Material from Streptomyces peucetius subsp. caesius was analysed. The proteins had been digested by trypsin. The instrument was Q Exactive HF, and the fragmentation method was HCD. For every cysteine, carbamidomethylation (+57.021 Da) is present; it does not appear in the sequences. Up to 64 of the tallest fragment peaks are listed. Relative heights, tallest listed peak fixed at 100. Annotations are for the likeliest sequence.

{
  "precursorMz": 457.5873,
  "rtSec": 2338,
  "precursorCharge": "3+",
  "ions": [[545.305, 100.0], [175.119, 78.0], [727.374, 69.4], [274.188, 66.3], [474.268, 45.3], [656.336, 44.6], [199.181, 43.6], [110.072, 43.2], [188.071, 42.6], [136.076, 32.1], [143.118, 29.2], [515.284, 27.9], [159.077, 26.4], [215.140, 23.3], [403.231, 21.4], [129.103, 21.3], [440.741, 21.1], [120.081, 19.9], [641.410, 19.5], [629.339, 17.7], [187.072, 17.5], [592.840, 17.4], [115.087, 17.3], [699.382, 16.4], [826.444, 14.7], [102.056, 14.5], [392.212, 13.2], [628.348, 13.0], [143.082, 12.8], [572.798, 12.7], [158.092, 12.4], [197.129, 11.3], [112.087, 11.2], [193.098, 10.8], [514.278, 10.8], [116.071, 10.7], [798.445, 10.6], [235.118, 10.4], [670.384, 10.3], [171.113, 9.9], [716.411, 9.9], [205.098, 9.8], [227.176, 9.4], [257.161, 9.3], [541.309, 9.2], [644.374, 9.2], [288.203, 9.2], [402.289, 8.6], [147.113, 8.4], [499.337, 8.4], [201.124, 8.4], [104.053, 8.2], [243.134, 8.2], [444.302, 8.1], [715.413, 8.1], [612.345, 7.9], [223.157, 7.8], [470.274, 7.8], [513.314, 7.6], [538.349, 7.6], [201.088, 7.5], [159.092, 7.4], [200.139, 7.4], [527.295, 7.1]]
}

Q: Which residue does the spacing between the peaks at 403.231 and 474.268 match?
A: The spacing comes out at 71.037. That corresponds to alanine (A), residue mass 71.037.

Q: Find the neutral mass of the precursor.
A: Mass (neutral) 1369.740 Da, computed as (m/z − 1.00728) × 3.

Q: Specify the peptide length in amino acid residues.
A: A total of 13 residues.

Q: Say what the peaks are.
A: y1 175.119, y2 274.188, y3 403.231, y4 474.268, y5 545.305, y6 644.374, y7 715.413, y11^2 592.840, b2 187.072, b5 527.295, b6 656.336, b7 727.374, b8 826.444, y1-NH3 158.092, y2-NH3 257.161, a2 159.077, a7 699.382, a8 798.445, int AA-CO 115.087, int AA 143.082, int AV-CO 143.118, int AV 171.113, int EA 201.088, int LE-CO 215.140, int LE 243.134, int ARLE 470.274, imm(E) 102.056, imm(R-NH3) 112.087

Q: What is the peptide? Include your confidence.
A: DAARLEAVAAEVR, 0.99

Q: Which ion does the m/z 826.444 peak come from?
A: Identity of m/z 826.444: b8 - the first 8 residues (DAARLEAV), charge 1+.

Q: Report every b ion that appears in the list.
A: b2, b5, b6, b7 and b8.

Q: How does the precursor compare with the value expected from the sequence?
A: The calculated m/z equals 457.5844; accordingly, the error equals +6.3 ppm.

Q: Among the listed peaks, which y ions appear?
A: y1, y2, y3, y4, y5, y6, y7 and y11.